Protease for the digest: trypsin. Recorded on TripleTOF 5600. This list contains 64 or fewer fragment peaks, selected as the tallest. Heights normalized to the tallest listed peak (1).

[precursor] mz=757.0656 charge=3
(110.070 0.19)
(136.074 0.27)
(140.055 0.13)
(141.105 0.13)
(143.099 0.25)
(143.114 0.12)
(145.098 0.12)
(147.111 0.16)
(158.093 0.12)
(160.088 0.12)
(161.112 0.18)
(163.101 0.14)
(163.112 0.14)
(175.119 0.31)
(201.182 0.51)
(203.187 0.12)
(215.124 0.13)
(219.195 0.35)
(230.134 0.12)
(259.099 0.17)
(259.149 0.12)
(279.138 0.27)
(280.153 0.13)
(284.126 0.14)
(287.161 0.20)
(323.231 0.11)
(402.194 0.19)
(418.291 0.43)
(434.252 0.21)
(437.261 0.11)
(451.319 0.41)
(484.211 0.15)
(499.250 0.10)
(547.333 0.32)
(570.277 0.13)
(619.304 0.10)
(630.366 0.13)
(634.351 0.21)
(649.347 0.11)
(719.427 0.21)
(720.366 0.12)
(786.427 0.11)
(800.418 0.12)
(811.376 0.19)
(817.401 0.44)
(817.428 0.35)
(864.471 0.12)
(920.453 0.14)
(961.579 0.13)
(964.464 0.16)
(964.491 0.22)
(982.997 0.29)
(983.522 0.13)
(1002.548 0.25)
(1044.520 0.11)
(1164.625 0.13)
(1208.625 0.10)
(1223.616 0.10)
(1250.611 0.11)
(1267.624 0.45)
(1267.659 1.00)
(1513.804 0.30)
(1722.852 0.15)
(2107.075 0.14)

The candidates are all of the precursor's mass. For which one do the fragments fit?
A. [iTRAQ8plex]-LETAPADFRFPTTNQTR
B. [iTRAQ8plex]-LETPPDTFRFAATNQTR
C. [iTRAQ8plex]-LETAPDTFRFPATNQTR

Candidate A. Tally of matched b and y ions: 11 for A, 5 for B and 6 for C.

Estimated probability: 0.99
Peak identities:
- y10, 1267.659
- b1, 418.291
- y7, 817.428
- b2, 547.333
- y1, 175.119
- b7, 1002.548
- y8, 964.491
- b4, 719.427
- y15, 1722.852
- PAD internal, 284.126
- b3-H2O, 630.366
- y1-NH3, 158.093
- y6, 720.366
- y10-NH3, 1250.611
- y5, 619.304